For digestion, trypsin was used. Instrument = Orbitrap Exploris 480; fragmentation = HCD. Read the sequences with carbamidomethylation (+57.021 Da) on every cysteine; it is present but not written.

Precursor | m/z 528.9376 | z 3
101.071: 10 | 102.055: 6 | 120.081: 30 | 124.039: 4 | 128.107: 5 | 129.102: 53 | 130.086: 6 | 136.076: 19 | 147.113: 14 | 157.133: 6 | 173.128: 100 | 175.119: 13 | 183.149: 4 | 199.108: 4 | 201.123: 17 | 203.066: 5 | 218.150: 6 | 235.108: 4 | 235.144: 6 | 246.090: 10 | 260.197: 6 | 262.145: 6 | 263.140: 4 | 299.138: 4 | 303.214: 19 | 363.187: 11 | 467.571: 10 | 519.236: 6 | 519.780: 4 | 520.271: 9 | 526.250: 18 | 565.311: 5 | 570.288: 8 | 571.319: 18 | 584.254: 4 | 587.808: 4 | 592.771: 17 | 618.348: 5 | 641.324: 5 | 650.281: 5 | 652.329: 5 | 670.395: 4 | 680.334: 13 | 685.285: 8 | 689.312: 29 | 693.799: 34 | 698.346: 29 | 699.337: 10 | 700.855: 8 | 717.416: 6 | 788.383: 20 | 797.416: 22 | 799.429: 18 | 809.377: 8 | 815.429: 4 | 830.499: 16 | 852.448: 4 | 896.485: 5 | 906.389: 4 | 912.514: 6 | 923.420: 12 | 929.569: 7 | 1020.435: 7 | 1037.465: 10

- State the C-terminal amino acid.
  K (lysine).

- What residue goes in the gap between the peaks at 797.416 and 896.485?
  With a residue mass of 99.068, valine (V) matches the gap of 99.069.

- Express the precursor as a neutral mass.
  Mass (neutral) 1583.791 Da, computed as (m/z − 1.00728) × 3.

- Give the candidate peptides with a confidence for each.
  KPTDGAAGVVYYTDK
How sure: 99%

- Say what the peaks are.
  {"129.102": "y1-18", "130.086": "y1-17", "136.076": "immonium Y", "147.113": "y1", "363.187": "y3", "526.250": "y4", "570.288": "b6", "641.324": "b7", "689.312": "y5", "698.346": "b8", "788.383": "y6", "797.416": "b9", "896.485": "b10"}
Looks chimeric with: TVSDFNNEDFDKR (3+), giving y1 175.119, b2 201.123, y2 303.214, y4 565.311, y5 680.334, y6 809.377, y7 923.420, y8 1037.465